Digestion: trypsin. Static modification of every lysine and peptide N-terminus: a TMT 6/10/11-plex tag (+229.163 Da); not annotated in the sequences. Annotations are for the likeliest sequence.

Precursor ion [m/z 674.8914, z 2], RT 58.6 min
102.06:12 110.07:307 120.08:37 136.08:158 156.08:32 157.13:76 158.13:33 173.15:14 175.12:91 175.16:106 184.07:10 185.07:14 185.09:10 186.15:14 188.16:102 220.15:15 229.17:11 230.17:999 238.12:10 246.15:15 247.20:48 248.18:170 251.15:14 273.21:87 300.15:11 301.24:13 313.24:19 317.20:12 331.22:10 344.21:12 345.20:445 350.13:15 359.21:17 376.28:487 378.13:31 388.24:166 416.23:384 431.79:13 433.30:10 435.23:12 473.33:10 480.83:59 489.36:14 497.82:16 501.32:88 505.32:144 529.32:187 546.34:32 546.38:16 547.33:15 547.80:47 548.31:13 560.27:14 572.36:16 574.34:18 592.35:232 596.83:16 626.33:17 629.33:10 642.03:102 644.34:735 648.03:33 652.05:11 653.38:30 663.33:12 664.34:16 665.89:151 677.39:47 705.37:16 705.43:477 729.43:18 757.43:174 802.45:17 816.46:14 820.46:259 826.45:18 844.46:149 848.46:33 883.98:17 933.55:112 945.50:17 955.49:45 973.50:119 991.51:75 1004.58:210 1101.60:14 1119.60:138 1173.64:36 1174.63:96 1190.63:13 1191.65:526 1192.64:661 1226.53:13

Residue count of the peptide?
The peptide has 8 residues.

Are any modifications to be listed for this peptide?
Modifications to report: none.

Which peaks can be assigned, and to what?
y1 (376.28) | y2 (505.32) | y3 (592.35) | y4 (705.43) | y5 (820.46) | y6 (933.55) | y7 (1004.58) | b1 (345.20) | b2 (416.23) | b3 (529.32) | b4 (644.34) | b5 (757.43) | b6 (844.46) | b7 (973.50) | y3-H2O (574.34) | y4-H2O^2 (344.21) | y5-H2O (802.45) | b4-H2O (626.33) | b6-H2O (826.45) | b7-H2O (955.49) | a1 (317.20) | a2 (388.24) | a3 (501.32) | a5 (729.43) | a6 (816.46) | a7 (945.50) | prec-H2O^2 (665.89) | int(AID) (300.15) | imm. E (102.06) | tag ion (230.17)

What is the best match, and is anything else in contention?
{"DAIDLSEK": "firm, 99%"}

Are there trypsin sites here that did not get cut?
No missed sites.

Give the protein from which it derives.
eIF4E (A0MTS9), residues 12 to 19.